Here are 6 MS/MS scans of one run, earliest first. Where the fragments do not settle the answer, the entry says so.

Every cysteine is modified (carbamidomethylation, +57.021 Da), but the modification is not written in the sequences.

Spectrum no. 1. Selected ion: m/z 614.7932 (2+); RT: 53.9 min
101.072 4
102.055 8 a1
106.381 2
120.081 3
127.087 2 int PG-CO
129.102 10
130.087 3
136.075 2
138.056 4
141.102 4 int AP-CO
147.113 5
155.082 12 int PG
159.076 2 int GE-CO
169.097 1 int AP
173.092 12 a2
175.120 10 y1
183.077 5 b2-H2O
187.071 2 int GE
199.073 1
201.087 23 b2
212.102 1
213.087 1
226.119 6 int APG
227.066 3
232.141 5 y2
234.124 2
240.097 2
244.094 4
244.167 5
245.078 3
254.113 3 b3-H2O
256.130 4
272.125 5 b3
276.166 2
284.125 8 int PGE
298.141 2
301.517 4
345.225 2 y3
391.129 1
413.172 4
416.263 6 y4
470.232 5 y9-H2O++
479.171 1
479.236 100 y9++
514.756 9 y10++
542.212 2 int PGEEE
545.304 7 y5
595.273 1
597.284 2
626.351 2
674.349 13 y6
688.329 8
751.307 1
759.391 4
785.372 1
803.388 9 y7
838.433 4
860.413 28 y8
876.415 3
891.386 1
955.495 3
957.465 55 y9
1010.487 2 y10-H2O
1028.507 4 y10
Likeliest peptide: EAAPGEEEALGR (high, 99%)
Modified residues: none | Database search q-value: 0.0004 | Neutral mass: 1227.572 Da | Residues the ladder does not order: E1-A2

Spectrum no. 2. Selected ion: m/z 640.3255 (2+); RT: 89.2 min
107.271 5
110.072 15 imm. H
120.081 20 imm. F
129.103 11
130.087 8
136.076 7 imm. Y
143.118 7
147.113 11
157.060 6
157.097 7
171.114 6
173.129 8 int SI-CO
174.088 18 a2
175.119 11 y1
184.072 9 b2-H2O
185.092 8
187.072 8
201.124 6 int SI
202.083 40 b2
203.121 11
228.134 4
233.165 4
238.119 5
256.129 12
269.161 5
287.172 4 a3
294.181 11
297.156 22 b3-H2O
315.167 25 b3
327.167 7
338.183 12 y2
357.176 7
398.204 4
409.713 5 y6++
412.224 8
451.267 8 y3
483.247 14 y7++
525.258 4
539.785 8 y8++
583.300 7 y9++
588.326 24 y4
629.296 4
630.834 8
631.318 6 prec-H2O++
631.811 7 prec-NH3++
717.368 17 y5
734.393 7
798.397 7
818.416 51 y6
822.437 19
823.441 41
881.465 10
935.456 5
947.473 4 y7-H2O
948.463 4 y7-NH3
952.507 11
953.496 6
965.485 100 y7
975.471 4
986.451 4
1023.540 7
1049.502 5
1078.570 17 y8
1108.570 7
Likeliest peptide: NSIFTEHIYR (high, 99%)
Modified residues: none | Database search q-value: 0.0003 | Taxon: Gallus gallus | Neutral mass: 1278.636 Da | Residues the ladder does not order: none

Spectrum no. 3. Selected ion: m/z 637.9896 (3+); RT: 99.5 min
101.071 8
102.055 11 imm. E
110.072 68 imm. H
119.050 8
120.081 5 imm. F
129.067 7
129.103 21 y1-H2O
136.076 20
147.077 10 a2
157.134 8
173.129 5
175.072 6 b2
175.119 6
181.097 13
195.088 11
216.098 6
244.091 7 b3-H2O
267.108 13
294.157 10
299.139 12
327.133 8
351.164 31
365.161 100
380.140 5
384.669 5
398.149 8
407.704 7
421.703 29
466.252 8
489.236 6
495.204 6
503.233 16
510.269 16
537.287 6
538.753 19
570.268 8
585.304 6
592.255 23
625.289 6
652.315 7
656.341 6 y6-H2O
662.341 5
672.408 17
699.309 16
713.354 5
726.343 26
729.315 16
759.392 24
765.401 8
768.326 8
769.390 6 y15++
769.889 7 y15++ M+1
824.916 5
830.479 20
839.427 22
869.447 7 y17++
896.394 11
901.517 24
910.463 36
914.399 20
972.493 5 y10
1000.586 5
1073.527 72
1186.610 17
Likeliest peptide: SSSILSHVEGSGPTAFAHK (low, 60%)
Neutral mass: 1910.947 Da
Probable co-eluting peptide: HEMPPHIYAITDTAYR, charge 3, m/z 638.98; its peaks: 175.119 [y1], 267.108 [b2], 398.149 [b3], 495.204 [b4], 510.269 [y4], 592.255 [b5], 726.343 [y6], 729.315 [b6], 839.427 [y7], 910.463 [y8], 1073.527 [y9], 1186.610 [y10]

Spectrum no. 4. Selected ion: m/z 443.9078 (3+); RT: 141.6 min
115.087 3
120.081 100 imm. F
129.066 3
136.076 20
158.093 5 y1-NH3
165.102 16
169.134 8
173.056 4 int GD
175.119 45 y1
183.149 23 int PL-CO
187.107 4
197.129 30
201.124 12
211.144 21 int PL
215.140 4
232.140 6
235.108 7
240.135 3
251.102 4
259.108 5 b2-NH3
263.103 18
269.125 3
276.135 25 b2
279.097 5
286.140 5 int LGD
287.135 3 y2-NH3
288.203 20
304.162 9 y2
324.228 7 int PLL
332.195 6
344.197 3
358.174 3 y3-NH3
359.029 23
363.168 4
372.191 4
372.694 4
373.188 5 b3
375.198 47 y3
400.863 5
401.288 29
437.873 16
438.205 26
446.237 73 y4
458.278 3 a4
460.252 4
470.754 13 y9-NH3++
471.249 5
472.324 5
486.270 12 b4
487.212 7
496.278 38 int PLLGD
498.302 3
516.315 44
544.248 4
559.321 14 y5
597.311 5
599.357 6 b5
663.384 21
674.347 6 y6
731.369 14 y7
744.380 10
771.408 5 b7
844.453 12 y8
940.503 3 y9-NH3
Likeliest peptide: FQPLLGDLAAER (fairly high, 90%)
Modified residues: none | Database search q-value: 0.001 | Taxon: Gallus gallus | Neutral mass: 1328.702 Da | Residues the ladder does not order: F1-Q2

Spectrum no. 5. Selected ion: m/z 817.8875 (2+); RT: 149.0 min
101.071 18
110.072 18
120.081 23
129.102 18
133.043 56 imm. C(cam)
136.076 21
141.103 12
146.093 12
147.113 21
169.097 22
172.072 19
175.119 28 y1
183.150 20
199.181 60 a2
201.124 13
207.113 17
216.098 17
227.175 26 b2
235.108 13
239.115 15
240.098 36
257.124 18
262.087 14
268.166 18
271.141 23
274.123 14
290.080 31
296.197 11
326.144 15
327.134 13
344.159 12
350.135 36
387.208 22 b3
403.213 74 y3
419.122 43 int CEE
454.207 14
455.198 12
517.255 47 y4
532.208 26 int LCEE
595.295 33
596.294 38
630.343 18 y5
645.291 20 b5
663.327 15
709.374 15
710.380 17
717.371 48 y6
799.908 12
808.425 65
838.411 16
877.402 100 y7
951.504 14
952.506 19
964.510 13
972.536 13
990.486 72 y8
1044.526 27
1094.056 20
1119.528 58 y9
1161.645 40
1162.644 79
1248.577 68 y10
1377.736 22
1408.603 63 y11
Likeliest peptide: LLCEELCSLNPMR (high, 99%)
Modified residues: only the fixed ones | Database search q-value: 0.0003 | Taxon: Gallus gallus | Neutral mass: 1633.760 Da | Residues the ladder does not order: P11-M12

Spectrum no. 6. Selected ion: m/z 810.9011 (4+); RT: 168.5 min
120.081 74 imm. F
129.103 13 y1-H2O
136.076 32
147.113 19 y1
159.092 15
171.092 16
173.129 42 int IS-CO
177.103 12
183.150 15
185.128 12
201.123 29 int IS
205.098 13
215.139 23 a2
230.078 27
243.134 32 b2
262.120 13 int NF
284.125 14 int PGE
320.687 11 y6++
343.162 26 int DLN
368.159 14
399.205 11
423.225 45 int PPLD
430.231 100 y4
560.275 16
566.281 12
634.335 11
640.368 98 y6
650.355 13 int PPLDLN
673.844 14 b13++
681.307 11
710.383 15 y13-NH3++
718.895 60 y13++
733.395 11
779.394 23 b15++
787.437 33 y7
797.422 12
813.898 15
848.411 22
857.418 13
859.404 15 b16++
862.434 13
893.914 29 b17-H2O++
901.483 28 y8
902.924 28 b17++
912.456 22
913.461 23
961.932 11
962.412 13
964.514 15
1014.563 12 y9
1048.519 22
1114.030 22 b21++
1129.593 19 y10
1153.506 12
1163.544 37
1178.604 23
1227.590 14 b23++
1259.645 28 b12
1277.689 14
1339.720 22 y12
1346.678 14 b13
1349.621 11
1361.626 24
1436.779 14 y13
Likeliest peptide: LETEASAGHHLISPNCSPPLDLNFPLPGEK (fairly high, 90%)
Modified residues: only the fixed ones | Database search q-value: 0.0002 | Taxon: Gallus gallus | Neutral mass: 3239.575 Da | Residues the ladder does not order: L1-E2, T3-I12, P14-N15, P19-L20, P25-L26, P27-E29

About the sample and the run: Experimental condition: organism: Gallus gallus; fraction: high-pH fraction 7. Enzymatic digestion was performed using trypsin. The instrument was Q Exactive, and the fragmentation method was HCD.